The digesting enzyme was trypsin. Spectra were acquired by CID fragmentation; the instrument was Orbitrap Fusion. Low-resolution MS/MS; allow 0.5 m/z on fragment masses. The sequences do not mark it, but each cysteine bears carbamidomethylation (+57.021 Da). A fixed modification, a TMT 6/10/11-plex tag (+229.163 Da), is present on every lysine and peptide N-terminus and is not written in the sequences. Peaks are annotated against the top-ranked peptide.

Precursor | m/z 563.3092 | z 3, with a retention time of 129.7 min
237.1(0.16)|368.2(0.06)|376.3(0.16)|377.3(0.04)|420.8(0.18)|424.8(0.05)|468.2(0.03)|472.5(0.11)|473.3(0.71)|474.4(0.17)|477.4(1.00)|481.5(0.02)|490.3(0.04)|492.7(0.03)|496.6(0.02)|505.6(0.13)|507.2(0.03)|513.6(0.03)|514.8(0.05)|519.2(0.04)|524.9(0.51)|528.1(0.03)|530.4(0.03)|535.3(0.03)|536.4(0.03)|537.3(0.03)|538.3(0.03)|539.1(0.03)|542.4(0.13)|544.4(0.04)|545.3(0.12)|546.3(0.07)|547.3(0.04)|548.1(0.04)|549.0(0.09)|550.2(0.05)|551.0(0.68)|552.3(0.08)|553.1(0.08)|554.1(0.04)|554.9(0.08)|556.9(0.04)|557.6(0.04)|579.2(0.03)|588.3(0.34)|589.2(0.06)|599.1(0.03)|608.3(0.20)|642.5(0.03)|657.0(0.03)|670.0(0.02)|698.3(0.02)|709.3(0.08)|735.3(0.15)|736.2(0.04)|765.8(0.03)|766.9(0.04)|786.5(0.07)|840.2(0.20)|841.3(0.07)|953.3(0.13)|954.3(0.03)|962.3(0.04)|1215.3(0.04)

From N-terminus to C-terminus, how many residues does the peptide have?
11 residues.

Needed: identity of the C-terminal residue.
Lysine (K)

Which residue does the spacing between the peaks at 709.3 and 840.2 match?
The separation is 130.9, consistent with methionine (M) at residue mass 131.0.

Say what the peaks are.
y1	376.3
y2	473.3
y2++	237.1
y3	588.3
y4	735.3
y5++	424.8
y6++	490.3
b5	709.3
b6	840.2
b6++	420.8
b7	953.3
b7++	477.4
b8++	551.0
b9++	608.3
y1 M+1	377.3
y2 M+1	474.4
y3 M+1	589.2
y4 M+1	736.2
b6 M+1	841.3
b7 M+1	954.3

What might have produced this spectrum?
SAASYMLFDPK [99%]

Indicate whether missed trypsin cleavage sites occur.
There are none.

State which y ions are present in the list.
y1, y2, y3, y4, y5 and y6.